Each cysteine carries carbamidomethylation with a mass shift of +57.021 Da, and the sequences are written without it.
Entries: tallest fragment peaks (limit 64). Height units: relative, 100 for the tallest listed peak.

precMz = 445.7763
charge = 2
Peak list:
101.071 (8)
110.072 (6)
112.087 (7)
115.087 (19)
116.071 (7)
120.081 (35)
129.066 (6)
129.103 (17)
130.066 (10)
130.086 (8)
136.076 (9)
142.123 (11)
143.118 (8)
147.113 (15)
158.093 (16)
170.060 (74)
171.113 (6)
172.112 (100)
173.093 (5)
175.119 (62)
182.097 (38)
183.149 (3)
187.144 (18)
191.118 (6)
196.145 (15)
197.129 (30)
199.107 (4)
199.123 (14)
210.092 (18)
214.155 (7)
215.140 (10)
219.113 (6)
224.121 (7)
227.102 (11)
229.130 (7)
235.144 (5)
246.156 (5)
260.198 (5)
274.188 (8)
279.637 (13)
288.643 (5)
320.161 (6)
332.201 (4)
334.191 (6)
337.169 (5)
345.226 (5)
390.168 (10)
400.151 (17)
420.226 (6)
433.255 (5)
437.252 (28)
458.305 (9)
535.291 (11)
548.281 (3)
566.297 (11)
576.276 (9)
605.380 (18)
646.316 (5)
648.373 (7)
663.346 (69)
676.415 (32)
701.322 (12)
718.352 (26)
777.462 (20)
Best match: ITAFLVAR - very strong
Precursor error: -0.6 ppm
Cleavages seen: 7 of 7
Taxon: Neurospora crassa
Neutral mass: 889.538 Da
Peak annotations: Imm-R-NH3 at 112.087; Imm-F at 120.081; y1-NH3 at 158.093; y1 at 175.119; a2 at 187.144; b2-H2O at 197.129; b2 at 215.140; y2-NH3 at 229.130; y2 at 246.156; int. TAF at 320.161; y3 at 345.226; y4 at 458.305; y5 at 605.380; y6 at 676.415; y7 at 777.462

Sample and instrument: Derived from Neurospora crassa. Digestion protease: trypsin. MS instrument: Q Exactive.